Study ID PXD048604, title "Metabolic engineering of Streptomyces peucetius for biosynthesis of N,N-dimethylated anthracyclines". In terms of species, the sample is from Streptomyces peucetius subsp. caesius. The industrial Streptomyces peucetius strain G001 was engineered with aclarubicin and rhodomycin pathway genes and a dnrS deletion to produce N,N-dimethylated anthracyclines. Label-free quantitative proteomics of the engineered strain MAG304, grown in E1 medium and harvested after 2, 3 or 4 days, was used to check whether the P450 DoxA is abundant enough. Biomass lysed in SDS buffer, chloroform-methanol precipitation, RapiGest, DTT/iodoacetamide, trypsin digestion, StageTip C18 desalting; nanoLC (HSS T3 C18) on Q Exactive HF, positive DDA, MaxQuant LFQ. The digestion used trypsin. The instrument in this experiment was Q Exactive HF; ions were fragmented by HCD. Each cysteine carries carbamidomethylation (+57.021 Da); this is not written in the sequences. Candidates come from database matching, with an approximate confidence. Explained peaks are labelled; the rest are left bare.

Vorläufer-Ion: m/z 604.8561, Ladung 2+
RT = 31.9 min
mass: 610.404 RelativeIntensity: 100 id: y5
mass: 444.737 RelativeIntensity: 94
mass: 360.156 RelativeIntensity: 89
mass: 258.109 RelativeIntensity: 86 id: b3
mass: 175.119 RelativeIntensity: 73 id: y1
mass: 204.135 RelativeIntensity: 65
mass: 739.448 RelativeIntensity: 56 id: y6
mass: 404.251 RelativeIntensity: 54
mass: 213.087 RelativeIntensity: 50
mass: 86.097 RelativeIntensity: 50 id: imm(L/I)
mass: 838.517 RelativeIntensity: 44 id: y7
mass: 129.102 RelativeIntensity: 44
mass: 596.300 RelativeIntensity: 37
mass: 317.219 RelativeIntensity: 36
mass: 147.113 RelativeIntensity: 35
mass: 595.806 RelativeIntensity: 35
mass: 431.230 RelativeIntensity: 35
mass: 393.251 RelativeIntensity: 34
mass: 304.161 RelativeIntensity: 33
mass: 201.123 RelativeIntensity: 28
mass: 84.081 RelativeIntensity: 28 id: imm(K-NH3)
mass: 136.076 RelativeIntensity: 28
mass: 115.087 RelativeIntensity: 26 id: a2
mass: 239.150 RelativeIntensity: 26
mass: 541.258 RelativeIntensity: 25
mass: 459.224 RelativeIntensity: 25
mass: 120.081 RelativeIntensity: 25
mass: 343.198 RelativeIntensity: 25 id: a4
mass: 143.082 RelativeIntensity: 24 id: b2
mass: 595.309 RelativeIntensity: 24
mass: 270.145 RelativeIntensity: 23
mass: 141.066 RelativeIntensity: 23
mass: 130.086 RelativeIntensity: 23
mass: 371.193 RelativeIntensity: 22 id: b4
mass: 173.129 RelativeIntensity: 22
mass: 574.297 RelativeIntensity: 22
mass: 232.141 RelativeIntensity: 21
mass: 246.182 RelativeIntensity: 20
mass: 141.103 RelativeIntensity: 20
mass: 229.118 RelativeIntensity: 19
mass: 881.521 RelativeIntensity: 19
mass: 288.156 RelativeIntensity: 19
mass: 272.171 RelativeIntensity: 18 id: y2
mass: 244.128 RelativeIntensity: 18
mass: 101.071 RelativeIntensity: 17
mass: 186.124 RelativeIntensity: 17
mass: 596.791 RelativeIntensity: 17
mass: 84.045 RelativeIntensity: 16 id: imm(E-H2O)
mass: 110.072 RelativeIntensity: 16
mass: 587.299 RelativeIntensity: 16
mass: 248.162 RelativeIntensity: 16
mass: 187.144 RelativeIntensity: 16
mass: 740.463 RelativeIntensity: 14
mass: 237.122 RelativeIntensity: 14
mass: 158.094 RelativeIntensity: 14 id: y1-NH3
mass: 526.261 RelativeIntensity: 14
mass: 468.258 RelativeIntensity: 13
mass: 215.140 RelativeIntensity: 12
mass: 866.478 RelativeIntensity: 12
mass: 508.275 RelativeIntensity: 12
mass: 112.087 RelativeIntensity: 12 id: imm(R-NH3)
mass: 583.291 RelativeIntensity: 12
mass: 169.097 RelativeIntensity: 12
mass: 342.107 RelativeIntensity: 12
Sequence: AADLVEPIKPR
Match confidence: 99%
Next best: none in contention
Modifications: none
Elemental formula: C54H93N15O16
Monoisotopic mass: 1207.6925 Da
Error: +4.3 ppm
Matched intensity: 31%
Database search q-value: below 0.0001
Measured neutral mass: 1207.698 Da
Order not fixed by the main ion series: P7-K9